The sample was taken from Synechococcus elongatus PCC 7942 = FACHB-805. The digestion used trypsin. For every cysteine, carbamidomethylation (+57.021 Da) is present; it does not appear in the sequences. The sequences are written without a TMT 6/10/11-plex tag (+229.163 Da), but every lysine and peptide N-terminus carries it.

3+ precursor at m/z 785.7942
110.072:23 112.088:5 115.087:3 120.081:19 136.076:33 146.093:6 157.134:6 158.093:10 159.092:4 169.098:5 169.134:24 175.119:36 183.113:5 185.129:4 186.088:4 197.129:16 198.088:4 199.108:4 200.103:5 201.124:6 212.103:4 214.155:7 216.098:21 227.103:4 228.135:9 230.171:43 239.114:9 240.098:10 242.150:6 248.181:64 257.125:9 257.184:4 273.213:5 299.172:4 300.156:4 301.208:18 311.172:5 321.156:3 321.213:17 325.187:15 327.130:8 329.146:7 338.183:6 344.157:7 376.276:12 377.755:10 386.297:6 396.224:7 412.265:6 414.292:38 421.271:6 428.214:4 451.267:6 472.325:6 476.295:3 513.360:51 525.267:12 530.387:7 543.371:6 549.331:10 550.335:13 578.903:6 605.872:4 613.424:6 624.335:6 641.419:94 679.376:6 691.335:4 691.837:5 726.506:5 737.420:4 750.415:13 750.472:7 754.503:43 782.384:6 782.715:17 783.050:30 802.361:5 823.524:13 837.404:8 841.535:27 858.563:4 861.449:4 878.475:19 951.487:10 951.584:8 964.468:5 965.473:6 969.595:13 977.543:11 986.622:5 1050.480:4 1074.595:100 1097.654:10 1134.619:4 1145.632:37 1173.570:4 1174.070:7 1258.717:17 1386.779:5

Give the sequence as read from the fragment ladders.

Charge 3+ and m/z 785.7942 put the neutral mass of the precursor at 2354.361 Da.

y series, read from the C-terminus, starting from water plus a proton (19.018):
y1 175.119: +156.101 = R
y2 338.183: +163.064 = Y
y3 451.267: +113.084 = L/I
y4 550.335: +99.068 = V
y5 679.376: +129.041 = E
y6 750.415: +71.039 = A
y7 878.475: +128.060 = Q
y8 977.543: +99.068 = V
y9 1074.595: +97.052 = P
y10 1145.632: +71.037 = A
y11 1258.717: +113.085 = L/I
y12 1386.779: +128.062 = Q
The gap from the last y ion to the whole peptide (MH+) is 968.59, which corresponds to an open gap

For the b series, read from the N-terminus and start from a proton (1.007):
b1 301.208: +300.201 = A with the terminal +229.16
b2 414.292: +113.084 = L/I
b3 513.360: +99.068 = V
b4 641.419: +128.059 = Q
b5 754.503: +113.084 = L/I
b6 841.535: +87.032 = S
b7 969.595: +128.060 = Q
b8 1097.654: +128.059 = Q

We match the spectrum to AIVQLSQQLAPVQAEVLYR, calculated mass 2354.352 Da. The mass differences alone cannot distinguish L from I.

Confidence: 99%
Annotated peaks: {"immonium R-NH3": 112.088, "immonium Y": 136.076, "int LA-CO": 157.134, "y1-NH3": 158.093, "int AP": 169.098, "int PV-CO": 169.134, "y1": 175.119, "int LS-H2O": 183.113, "int LA": 185.129, "int PV": 197.129, "int SQ-H2O": 198.088, "int QA": 200.103, "int LS": 201.124, "int QL-CO": 214.155, "int SQ": 216.098, "int VQ": 228.135, "cleaved tag": 230.171, "int QL": 242.150, "int QQ": 257.125, "a1": 273.213, "int VQA": 299.172, "int AEV": 300.156, "b1": 301.208, "y2-NH3": 321.156, "int PVQ": 325.187, "int QAE": 329.146, "y2": 338.183, "int SQQ": 344.157, "a2": 386.297, "int APVQ": 396.224, "b2": 414.292, "int VQAE": 428.214, "y3": 451.267, "b3": 513.360, "int PVQAE": 525.267, "y4": 550.335, "a4": 613.424, "int PVQAEV": 624.335, "b4": 641.419, "y5": 679.376, "a5": 726.506, "y6": 750.415, "b5": 754.503, "b6-H2O": 823.524, "b6": 841.535, "y7-NH3": 861.449, "y7": 878.475, "b7-H2O": 951.584, "b7": 969.595, "y8": 977.543, "y9": 1074.595, "b8": 1097.654, "y10": 1145.632, "y11": 1258.717, "y12": 1386.779}